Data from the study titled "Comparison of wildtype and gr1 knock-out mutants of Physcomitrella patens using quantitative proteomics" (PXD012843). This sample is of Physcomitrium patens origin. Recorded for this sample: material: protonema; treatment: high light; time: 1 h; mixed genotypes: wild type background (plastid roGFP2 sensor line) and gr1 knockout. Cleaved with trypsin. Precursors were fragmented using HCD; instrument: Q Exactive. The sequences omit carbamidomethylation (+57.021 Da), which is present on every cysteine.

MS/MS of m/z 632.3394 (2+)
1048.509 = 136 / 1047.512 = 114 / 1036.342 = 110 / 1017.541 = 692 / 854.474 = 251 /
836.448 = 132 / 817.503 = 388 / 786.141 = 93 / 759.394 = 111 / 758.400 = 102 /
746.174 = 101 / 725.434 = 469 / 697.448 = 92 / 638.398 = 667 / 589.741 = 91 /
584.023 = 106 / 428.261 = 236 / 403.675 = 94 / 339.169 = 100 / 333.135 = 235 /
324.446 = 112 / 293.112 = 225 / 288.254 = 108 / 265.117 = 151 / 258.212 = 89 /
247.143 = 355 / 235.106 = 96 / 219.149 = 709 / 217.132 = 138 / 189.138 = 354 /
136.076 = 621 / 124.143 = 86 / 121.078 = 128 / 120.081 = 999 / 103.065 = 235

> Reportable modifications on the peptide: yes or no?
No, none to report.

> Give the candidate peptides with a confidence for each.
  FVYESPLPVGR [99%]

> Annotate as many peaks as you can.
120.081 -> imm F, 219.149 -> a2, 1017.541 -> y9, 638.398 -> y6, 136.076 -> imm Y, 725.434 -> y7, 247.143 -> b2, 854.474 -> y8, 428.261 -> y4, 293.112 -> internal-YE, 265.117 -> internal-YE-CO